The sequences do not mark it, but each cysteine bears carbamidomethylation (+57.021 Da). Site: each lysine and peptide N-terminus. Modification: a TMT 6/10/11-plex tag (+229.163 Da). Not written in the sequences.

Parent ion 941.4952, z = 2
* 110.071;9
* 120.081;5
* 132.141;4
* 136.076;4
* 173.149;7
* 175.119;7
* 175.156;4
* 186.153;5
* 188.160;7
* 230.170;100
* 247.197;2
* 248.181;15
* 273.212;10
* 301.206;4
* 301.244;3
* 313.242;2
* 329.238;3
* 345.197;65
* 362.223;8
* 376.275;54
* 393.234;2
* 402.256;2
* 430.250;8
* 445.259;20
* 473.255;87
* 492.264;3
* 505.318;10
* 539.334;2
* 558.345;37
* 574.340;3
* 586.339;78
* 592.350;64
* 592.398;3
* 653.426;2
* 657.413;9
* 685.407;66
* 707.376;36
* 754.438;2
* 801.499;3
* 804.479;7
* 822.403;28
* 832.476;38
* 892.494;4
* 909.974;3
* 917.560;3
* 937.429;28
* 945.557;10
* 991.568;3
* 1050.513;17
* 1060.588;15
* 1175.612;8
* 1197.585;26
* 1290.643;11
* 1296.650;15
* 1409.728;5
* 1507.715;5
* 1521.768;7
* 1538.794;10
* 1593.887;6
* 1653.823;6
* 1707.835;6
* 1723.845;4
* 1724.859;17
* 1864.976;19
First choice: DQIVFIDDDSEK, very high, 99%
Mods: only the fixed ones | Molecular formula: C77[13C]8H134N16[15N]2O29 | Error: -0.8 ppm | Bonds covered: 11 of 11 | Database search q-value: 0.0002 | Protein's organism: Staphylococcus aureus | Order not shown by the fragments: none
Labelled peaks:
tag ion 230.17
b2 473.26
b3 586.34
b4 685.41
b1 345.20
y3 592.35
y1 376.28
b5 832.48
a3 558.35
y4 707.38
y5 822.40
y6 937.43
y8 1197.59
a2 445.26
y7 1050.51
b7 1060.59
y9 1296.65
b9 1290.64
b6 945.56
y2 505.32
a4 657.41
b8 1175.61
a5 804.48
imm(F) 120.08
y10 1409.73
a6 917.56
y3-H2O 574.34

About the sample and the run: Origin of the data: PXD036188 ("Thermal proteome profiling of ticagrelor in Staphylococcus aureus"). Species: Staphylococcus aureus. Sample conditions: tmt mix: ticagrelor doses and temperatures (2D thermal proteome profiling). Cleaved with trypsin. Measurements were performed with Q Exactive as the instrument.